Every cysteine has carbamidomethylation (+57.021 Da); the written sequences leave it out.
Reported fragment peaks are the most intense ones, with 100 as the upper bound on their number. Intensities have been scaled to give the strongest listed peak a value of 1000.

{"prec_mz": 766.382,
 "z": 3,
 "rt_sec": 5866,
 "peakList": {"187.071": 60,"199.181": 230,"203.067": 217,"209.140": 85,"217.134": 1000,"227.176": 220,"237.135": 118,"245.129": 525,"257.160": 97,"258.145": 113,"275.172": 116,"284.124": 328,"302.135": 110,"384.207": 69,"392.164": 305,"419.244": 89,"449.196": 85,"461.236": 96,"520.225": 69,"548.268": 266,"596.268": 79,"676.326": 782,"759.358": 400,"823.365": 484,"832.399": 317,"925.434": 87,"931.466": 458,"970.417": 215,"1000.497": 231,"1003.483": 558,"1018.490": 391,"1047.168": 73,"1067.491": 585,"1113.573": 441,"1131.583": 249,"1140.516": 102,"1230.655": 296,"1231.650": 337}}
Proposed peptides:
1. DSVFFVHVSLVPFM[Oxidation]GASGEQK - very high, 99%
Elemental formula: C105H157N25O31S
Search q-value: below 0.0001
Identified fragments:
| m/z | ion |
|---|---|
| 275.172 | y2 +QK |
| 461.236 | y4 +GE |
| 548.268 | y5 +S |
| 676.326 | y7 +GA |
| 823.365 | y8 +M[Oxidation] |
| 1067.491 | y10 +PF |
| 203.067 | b2 +DS |
| 302.135 | b3 +V |
| 596.268 | b5 +FF |
| 832.399 | b7 +VH |
| 931.466 | b8 +V |
| 1018.490 | b9 +S |
| 1131.583 | b10 +L |
| 1230.655 | b11 +V |
| 257.160 | y2-18 |
| 258.145 | y2-17 |
| 1003.483 | y10-64 |
| 284.124 | b3-18 |
| 1000.497 | b9-18 |
| 1113.573 | b10-18 |
| 187.071 | GE internal |
| 209.140 | VH-28 internal |
| 217.134 | PF-28 internal |
| 237.135 | VH internal |
| 245.129 | PF internal |
| 392.164 | PFM[Oxidation] internal |
| 520.225 | PFM[Oxidation]GA internal |
| 1231.650 | b11+i |

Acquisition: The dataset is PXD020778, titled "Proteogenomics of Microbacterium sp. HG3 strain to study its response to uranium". This sample is of Microbacterium sp. origin. Sample details: strain: HG3. Enzymatic digestion was performed using trypsin. Mass spectrometer used: Q Exactive HF.